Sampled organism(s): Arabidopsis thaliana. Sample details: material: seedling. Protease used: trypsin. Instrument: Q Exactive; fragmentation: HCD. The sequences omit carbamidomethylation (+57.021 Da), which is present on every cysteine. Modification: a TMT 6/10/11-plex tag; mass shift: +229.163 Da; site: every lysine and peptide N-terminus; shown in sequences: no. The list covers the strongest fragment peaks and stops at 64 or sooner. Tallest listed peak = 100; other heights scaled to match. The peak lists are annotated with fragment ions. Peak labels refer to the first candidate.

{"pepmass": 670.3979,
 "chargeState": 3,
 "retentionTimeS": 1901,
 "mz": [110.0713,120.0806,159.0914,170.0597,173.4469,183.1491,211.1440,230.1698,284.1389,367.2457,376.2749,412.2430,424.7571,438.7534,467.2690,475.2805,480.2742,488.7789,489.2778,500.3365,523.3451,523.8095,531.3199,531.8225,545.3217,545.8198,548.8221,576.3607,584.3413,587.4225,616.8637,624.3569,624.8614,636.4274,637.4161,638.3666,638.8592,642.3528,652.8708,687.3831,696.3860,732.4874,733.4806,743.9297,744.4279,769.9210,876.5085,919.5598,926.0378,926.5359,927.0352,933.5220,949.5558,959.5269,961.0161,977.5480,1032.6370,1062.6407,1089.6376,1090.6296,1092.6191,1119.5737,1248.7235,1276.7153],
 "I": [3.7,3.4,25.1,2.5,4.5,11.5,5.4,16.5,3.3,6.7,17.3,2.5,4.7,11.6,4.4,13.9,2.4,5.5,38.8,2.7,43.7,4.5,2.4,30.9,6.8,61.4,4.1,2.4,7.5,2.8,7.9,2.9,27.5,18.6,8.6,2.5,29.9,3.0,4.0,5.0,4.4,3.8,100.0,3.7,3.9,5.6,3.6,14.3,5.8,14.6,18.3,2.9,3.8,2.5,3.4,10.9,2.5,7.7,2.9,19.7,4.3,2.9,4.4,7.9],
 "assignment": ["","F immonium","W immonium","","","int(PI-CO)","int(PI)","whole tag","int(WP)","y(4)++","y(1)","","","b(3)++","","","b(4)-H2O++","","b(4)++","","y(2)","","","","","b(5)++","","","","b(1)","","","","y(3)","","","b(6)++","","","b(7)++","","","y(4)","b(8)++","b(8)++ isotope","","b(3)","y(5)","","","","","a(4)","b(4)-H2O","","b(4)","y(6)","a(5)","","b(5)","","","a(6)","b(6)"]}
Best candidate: KCETLWPIFK
Match confidence: confident, 99%
Monoisotopic mass: 2008.1788 Da
Mass error: -3.5 ppm
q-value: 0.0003
Source protein: (thale cress) hypothetical protein (At4g21110, A0A384L3G1)
Protein's organism: Arabidopsis thaliana
Order not shown by the fragments: C2-E3